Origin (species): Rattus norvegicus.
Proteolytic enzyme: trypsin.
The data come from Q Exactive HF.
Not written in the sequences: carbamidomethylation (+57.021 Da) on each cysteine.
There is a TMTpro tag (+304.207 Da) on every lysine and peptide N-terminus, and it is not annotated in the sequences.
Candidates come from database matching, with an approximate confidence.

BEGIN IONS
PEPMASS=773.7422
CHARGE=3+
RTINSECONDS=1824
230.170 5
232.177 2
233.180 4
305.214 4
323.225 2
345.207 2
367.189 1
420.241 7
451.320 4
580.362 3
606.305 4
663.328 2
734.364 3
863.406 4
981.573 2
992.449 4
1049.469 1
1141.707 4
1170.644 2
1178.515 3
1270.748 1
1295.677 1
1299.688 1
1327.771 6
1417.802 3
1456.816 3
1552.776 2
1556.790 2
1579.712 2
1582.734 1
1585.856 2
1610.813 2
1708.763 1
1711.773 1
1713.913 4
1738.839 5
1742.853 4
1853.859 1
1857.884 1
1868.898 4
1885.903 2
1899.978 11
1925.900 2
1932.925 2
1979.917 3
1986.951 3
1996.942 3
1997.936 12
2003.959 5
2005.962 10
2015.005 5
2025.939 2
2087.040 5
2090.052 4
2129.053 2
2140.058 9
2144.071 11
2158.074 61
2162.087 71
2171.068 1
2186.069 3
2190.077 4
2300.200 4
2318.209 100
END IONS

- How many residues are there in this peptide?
  A total of 13 residues.

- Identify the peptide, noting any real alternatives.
  DGEGAEEGEKEEK, near certain, 99%

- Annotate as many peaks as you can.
  305.214  whole tag
420.241  b1
451.320  y1
580.362  y2
606.305  b3
663.328  b4
734.364  b5
863.406  b6
992.449  b7
1049.469  b8
1141.707  y4
1178.515  b9
1270.748  y5
1327.771  y6
1456.816  y7
1585.856  y8
1610.813  b10
1713.913  y10
1868.898  b12
1899.978  y12

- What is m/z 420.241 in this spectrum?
  m/z: 420.241 | Ion: b1 | Description: the first residue (D), charge 1+

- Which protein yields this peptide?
  Receptor-type tyrosine-protein phosphatase gamma (Ptprg, F1LP13), residues 573 to 585 (shared; other genes: 3).